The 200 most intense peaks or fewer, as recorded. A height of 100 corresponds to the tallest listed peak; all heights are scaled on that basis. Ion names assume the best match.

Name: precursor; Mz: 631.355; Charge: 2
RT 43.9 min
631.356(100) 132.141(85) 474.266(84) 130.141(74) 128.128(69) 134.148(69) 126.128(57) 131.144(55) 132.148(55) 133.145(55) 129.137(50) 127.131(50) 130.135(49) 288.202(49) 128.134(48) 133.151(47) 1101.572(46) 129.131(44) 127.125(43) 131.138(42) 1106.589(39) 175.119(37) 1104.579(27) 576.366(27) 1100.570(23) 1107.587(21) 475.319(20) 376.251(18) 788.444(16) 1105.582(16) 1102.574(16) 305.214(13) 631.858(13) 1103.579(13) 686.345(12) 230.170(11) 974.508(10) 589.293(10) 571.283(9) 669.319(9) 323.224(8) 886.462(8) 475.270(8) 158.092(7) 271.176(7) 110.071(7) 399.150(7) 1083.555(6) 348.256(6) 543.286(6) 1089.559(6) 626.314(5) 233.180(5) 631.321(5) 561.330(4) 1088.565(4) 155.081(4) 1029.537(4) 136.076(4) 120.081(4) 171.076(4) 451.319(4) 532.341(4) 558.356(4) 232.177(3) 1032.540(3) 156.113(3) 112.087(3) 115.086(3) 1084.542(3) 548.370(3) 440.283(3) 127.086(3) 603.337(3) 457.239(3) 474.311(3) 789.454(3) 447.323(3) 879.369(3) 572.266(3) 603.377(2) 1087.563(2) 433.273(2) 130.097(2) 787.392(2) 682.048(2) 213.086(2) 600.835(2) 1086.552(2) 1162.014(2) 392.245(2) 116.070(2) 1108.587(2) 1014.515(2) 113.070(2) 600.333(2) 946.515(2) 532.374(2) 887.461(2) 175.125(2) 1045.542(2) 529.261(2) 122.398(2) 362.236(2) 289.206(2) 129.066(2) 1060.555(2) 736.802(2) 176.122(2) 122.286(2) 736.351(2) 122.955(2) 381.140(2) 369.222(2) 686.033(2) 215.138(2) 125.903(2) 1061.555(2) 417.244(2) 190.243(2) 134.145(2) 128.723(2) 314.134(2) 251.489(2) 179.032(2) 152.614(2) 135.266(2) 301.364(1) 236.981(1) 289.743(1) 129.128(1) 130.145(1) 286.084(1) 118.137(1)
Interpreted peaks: 112.087 [R-NH3 immonium], 126.128 [reporter], 127.125 [reporter], 127.131 [reporter], 128.128 [reporter], 128.134 [reporter], 129.128 [reporter], 129.131 [reporter], 129.137 [reporter], 130.135 [reporter], 130.141 [reporter], 130.145 [reporter], 131.138 [reporter], 131.144 [reporter], 132.141 [reporter], 132.148 [reporter], 133.145 [reporter], 133.151 [reporter], 134.145 [reporter], 134.148 [reporter], 158.092 [y1-NH3], 175.119 [y1], 176.122 [y1 M+1], 213.086 [internal PN[Deamidated]], 271.176 [y2-NH3], 288.202 [y2], 289.206 [y2 M+1], 305.214 [cleaved tag], 314.134 [internal TPN[Deamidated]], 348.256 [a1], 376.251 [b1], 399.150 [internal PN[Deamidated]GE], 417.244 [y3], 447.323 [a2], 457.239 [y4-NH3], 474.266 [y4], 475.270 [y4 M+1], 475.319 [b2], 548.370 [a3], 558.356 [b3-H2O], 571.283 [y5-H2O], 572.266 [y5-NH3], 576.366 [b3], 589.293 [y5], 631.356 [precursor++], 631.858 [precursor++ M+1], 669.319 [y6-NH3], 686.345 [y6], 787.392 [y7], 788.444 [b5], 789.454 [b5 M+1], 886.462 [y8], 887.461 [y8 M+1], 946.515 [a7], 974.508 [b7]
Best match: [TMTpro]-AVTPN[Deamidated]GEIR - 99%
Mods: a TMTpro tag on the N-terminus and deamidation on N5
Chemical formula: C48[13C]7H93N13[15N]2O18
Calculated monoisotopic mass: 1260.6999 Da
Intensity explained: 78%
Protein: Arf-GAP with Rho-GAP domain, ANK repeat and PH domain-containing protein 1 (ARAP1, Q96P48)
Observed mass: 1260.695 Da
Order taken from the database: none

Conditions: The sample was sourced from Homo sapiens. Digested with trypsin. MS/MS on Orbitrap Exploris 480, fragmentation by HCD.